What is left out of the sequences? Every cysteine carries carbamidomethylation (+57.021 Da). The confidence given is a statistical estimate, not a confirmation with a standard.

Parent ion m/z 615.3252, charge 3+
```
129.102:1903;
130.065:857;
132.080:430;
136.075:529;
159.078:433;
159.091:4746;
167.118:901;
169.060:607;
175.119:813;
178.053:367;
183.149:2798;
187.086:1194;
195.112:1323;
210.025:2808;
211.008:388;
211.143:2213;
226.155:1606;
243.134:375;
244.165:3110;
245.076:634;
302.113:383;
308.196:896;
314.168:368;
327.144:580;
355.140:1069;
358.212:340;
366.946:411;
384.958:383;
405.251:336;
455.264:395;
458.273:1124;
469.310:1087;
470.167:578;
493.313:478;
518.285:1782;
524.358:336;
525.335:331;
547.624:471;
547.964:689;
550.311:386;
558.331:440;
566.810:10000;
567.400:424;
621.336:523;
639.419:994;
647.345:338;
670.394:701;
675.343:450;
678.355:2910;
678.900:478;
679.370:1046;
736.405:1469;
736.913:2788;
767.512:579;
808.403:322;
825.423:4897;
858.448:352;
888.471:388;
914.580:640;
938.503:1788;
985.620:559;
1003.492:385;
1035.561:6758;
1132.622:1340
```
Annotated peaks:
244.17,y2
469.31,y4
639.42,y6
767.51,y7
914.58,y8
985.62,y9
493.31,y9^2+
678.90,y12^2+
736.41,y13^2+
129.10,y1-H2O
226.16,y2-H2O
169.06,b2-H2O
355.14,b3-H2O
470.17,b4-H2O
159.08,a2
314.17,LEA internal
159.09,imm. W
Leading candidate: EGWDELEAFKGLPKPK - high, 99%
Chemical formula: C86H130N20O25
Theoretical neutral mass: 1842.9516 Da
Matched intensity: 26%
Cleavages seen: 8 of 15
Observed mass: 1842.954 Da
Order not fixed by the main ion series: E1-W3, E5-E7, G11-L12, P13-K14, P15-K16

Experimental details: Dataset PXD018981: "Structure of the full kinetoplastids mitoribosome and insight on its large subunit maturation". The study covers Leishmania tarentolae and Trypanosoma cruzi cruzi. Cleavage enzyme: trypsin. Spectrometer: Q Exactive.